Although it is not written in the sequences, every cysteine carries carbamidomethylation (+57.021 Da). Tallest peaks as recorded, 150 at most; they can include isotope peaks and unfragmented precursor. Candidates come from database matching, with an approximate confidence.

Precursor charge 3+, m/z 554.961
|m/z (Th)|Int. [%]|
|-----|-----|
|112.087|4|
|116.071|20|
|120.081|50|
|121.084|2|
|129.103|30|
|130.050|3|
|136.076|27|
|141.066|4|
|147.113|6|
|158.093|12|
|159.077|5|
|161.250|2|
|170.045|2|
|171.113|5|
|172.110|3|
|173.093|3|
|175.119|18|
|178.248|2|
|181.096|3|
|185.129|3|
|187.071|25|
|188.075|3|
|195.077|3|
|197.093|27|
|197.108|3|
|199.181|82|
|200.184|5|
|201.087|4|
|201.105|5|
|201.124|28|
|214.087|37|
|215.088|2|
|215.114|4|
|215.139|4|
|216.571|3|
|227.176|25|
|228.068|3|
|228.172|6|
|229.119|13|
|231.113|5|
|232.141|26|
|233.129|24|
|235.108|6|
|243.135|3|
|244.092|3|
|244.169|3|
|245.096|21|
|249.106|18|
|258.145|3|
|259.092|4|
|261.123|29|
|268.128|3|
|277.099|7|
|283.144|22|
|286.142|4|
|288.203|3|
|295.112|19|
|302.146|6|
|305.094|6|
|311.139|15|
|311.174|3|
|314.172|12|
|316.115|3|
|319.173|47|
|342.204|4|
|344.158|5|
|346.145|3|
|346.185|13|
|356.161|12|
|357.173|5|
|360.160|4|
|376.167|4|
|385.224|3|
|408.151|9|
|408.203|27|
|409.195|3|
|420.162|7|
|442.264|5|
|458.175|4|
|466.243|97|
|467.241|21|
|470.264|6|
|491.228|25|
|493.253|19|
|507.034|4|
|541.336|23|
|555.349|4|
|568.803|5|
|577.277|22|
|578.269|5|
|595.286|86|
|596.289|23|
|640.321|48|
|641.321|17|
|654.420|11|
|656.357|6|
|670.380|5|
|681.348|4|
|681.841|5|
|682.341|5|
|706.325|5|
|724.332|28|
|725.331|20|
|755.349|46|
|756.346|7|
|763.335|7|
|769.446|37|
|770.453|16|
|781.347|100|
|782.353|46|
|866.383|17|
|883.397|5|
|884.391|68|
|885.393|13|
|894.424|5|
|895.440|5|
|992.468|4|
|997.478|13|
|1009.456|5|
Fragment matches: 175.119 (y(1)), 232.141 (y(2)), 319.173 (y(3)), 466.243 (y(4)), 595.286 (y(5)), 724.332 (y(6)), 781.347 (y(7)), 894.424 (y(8)), 1009.456 (y(9)), 228.172 (b(2)), 541.336 (b(5)), 654.420 (b(6)), 769.446 (b(7)), 385.224 (b(7)++), 158.093 (y(1)-NH3), 215.114 (y(2)-NH3), 302.146 (y(3)-NH3), 577.277 (y(5)-H2O), 706.325 (y(6)-H2O), 763.335 (y(7)-H2O), 286.142 (internal-DLG), 314.172 (internal-EAL), 316.115 (internal-GEE), 342.204 (internal-LID), 442.264 (internal-KEAL), 112.087 (imm R-NH3), 120.081 (imm F), 121.084 (imm F M+1), 467.241 (y(4) M+1), 596.289 (y(5) M+1), 725.331 (y(6) M+1), 770.453 (b(7) M+1), 782.353 (y(7) M+1)
Assignment: VKEALIDLGEEFSGR [very high, 99%]
Modified residues: none; Formula: C73H119N19O25; Theoretical neutral mass: 1661.8625 Da; Intensity explained: 43%; Bond coverage: 11 of 14; Neutral mass: 1661.861 Da; Residues whose order the peaks leave open: V1-K2, E3-L5

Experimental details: Material from Homo sapiens was analysed. Dissociation method: HCD.